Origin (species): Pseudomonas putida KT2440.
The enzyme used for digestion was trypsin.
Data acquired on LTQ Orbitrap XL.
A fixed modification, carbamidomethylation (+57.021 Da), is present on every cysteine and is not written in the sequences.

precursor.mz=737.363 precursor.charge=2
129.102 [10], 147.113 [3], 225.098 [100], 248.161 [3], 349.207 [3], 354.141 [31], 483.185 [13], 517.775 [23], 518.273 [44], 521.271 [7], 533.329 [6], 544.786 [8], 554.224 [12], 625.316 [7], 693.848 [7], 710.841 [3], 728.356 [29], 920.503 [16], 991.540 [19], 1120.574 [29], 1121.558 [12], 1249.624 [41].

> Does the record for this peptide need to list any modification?
No, there is none to report.

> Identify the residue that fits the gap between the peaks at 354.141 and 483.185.
They sit 129.044 apart, and that matches glutamate (E) (residue mass 129.043).

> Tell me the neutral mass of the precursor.
Applying (m/z − 1.00728) × 2 yields 1472.711 Da.

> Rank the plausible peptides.
SHEEAGSKDLATTK (99%)

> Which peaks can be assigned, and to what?
ion	m/z
y1	147.113
y2	248.161
y3	349.207
y5	533.329
y9	920.503
y10	991.540
y11	1120.574
y12	1249.624
y12(2+)	625.316
y13(2+)	693.848
b2	225.098
b3	354.141
b4	483.185
b5	554.224
y1-H2O	129.102
precursor-H2O(2+)	728.356

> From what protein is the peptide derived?
Cytochrome bo(3) ubiquinol oxidase subunit 2 (cyoA, Q9WWR1), residues 287 to 300 (not unique: other genes encoding it, 2).

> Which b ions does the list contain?
b2, b3, b4 and b5.

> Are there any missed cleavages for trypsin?
1 altogether: after K8.

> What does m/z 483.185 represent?
The peak at m/z 483.185 is assigned to b4, which represents the first 4 residues (SHEE), charge 1+.